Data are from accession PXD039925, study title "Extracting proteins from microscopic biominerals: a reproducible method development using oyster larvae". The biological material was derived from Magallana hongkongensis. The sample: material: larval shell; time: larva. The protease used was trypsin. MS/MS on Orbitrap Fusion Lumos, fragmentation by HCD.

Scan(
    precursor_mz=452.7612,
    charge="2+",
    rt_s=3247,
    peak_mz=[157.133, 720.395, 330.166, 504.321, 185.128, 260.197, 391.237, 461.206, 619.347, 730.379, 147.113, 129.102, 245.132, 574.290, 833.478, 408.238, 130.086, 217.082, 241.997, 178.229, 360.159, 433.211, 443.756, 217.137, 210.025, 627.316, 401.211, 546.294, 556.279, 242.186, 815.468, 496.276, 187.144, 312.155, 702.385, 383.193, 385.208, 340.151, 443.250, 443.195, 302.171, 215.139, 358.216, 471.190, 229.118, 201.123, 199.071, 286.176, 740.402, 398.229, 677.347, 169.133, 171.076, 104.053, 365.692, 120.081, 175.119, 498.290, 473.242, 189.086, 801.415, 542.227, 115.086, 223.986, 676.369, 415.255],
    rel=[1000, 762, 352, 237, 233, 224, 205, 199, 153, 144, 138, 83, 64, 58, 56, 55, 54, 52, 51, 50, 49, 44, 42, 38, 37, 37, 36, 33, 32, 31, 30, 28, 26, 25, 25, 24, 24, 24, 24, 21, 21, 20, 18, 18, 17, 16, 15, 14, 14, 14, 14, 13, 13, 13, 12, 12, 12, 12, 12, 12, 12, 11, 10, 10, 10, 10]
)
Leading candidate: ALTDIMLK
P(correct): 99%
Mods: none; Monoisotopic mass: 903.5099 Da; Share of listed intensity explained: 85%; Backbone bonds with an ion: 7 of 7; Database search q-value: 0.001; Neutral mass: 903.508 Da
Identified fragments:
104.053: immonium M
129.102: y1-H2O
130.086: y1-NH3
147.113: y1
157.133: a2
185.128: b2
187.144: internal LT-CO
189.086: internal TD-CO
199.071: internal TD-H2O
201.123: internal DI-CO
215.139: internal LT
217.082: internal TD
217.137: internal IM-CO
229.118: internal DI
242.186: y2-H2O
245.132: internal IM
260.197: y2
286.176: b3
312.155: internal LTD-H2O
330.166: internal LTD
358.216: internal IML
360.159: internal DIM
383.193: b4-H2O
391.237: y3
408.238: y7-H2O++
443.250: internal LTDI
443.756: p-H2O++
461.206: internal TDIM
473.242: internal DIML
496.276: b5-H2O
504.321: y4
619.347: y5
627.316: b6-H2O
702.385: y6-H2O
720.395: y6
740.402: b7-H2O
815.468: y7-H2O
833.478: y7